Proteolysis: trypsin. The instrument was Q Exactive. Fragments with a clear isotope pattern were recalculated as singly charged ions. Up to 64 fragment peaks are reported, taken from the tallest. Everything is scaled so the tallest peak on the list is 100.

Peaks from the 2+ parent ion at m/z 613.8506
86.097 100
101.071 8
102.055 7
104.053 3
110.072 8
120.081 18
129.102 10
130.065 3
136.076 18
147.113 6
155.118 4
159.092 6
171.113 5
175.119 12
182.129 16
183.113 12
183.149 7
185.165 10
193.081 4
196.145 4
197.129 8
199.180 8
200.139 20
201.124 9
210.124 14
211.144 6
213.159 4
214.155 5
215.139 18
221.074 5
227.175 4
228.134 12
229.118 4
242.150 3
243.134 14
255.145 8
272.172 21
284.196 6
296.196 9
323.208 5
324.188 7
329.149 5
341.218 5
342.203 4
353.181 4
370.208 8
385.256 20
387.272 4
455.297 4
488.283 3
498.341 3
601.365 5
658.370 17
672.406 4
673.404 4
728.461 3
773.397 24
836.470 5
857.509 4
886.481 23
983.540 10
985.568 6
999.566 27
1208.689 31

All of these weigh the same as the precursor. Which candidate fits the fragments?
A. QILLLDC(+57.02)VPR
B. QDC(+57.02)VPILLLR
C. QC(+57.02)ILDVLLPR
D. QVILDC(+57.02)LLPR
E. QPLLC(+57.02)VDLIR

D, QVILDC(+57.02)LLPR. b and y ion matches: 4 for A, 1 for B, 4 for C, 10 for D and 1 for E.

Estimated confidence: high
What each peak is:
L/I immonium 86.10
y8 999.57
y6 773.40
y7 886.48
y2 272.17
a2 200.14
y3 385.26
y5 658.37
b2-H2O 210.12
y1 175.12
b2 228.13
internal VI-CO 185.17
internal LD-CO 201.12
internal IL-CO 199.18
a1 101.07
y2-NH3 255.15
internal LP-CO 183.15
internal LP 211.14
b3-H2O 323.21
b3 341.22
internal IL 227.18
internal LD 229.12
internal VI 213.16
internal ILD 342.20
y4 498.34